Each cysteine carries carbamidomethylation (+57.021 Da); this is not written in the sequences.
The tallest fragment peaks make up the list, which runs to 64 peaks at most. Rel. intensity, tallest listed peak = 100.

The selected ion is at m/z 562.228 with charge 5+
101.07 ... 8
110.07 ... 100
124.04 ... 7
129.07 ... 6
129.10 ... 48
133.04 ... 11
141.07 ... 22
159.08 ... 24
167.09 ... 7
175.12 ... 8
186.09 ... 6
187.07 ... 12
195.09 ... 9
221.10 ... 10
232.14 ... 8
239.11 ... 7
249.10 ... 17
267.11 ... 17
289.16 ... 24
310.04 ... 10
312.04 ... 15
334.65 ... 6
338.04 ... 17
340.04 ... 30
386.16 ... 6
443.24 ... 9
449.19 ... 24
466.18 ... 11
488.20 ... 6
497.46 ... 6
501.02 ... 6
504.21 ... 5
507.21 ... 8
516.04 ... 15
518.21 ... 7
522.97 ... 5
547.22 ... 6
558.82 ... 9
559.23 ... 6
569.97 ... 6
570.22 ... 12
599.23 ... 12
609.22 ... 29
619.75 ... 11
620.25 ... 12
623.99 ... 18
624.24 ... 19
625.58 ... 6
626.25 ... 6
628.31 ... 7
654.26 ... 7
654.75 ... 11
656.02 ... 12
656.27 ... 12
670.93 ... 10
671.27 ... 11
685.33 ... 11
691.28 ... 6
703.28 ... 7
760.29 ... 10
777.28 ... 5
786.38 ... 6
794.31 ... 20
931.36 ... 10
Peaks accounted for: 101.07 is immonium Q, 110.07 is immonium H, 133.04 is immonium C(cam), 159.08 is a_2, 167.09 is GH-CO internal, 175.12 is y_1, 186.09 is GQ internal, 187.07 is b_2, 195.09 is GH internal, 232.14 is y_2, 239.11 is EH-CO internal, 249.10 is EH-H2O internal, 267.11 is EH internal, 289.16 is y_3, 334.65 is b_6^2, 449.19 is y_4, 466.18 is y_8^2, 488.20 is y_12^3, 507.21 is y_13^3, 558.82 is precursor-NH3^5, 599.23 is y_10^2, 609.22 is y_5, 626.25 is b_16^3, 654.26 is y_11-H2O^2, 654.75 is y_11-NH3^2, 670.93 is y_17^3, 760.29 is y_13^2, 777.28 is y_7-NH3, 794.31 is y_7, 931.36 is y_8
Leading candidate: GEKSEHEHCGHGHQHEHGQCCGGR - high
Mods: only the fixed ones; Backbone bonds with an ion: 13 of 23; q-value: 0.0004; Order taken from the database: G1-E2, K3-H6, H8-H11, H13-Q14, H15-E16, G18-Q19

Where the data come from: The proteins were cleaved with trypsin. Instrument and fragmentation method: Q Exactive HF, HCD.